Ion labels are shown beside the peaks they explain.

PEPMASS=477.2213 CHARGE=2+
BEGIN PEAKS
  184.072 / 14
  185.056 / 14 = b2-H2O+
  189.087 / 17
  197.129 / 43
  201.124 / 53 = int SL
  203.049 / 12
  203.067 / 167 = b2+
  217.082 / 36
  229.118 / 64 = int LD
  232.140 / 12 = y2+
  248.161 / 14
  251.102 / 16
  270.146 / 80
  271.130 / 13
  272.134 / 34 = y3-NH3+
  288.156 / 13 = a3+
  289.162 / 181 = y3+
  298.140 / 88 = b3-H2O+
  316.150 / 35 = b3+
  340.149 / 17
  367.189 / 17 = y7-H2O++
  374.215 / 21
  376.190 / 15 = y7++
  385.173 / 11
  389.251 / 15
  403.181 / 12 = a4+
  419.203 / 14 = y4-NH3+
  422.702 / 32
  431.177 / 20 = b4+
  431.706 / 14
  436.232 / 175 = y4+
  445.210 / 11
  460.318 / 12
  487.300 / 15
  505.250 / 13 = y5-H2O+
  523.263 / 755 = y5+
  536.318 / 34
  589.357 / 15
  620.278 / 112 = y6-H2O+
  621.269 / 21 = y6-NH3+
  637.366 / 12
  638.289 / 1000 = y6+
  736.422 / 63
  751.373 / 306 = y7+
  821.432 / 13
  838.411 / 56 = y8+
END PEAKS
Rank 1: N[+0.9840]SLDSFGGR, probability 99%
Mods: deamidation on N1; Chemical formula: C39H60N12O16; Backbone bonds with an ion: 7 of 8; Protein match: DBIRD complex subunit ZNF326 (ZNF326, Q5BKZ1); Precursor neutral mass: 952.428 Da

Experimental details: Origin (species): Homo sapiens. Experimental condition: run type: fraction series; material: cell lysate tryptic digest; method: 2D SCX-RP UHPLC-MS/MS, short gradients; fraction: SCX 5 mM salt step. Protein digestion was performed with trypsin. MS2 fragmentation method: HCD.